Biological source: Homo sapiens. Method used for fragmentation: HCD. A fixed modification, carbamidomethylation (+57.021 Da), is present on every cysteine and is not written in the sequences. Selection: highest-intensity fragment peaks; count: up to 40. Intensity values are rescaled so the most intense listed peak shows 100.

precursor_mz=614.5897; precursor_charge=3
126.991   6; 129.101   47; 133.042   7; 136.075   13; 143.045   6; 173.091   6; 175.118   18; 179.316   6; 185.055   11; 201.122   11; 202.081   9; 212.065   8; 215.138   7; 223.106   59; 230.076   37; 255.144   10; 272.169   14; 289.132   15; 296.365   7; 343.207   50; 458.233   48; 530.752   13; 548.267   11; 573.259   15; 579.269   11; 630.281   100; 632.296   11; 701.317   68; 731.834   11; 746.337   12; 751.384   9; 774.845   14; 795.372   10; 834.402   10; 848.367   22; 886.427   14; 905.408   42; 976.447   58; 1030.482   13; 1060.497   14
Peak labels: 133.04 [C(cam) immonium]; 175.12 [y(1)]; 202.08 [a(2)]; 212.07 [b(2)-H2O]; 230.08 [b(2)]; 255.14 [y(2)-NH3]; 272.17 [y(2)]; 289.13 [internal CK]; 343.21 [y(3)]; 458.23 [y(4)]; 573.26 [y(5)]; 630.28 [y(6)]; 701.32 [y(7)]; 905.41 [y(9)]; 976.45 [y(10)]
Candidates:
#1 DNGSGM[Oxidation]CKAGFAGDDAPR | 0.99
Modified residues: oxidation on M6
Elemental formula: C72H112N24O29S2
Mass error: +0.2 ppm
Backbone bonds with an ion: 10 of 17
Observed mass: 1840.747 Da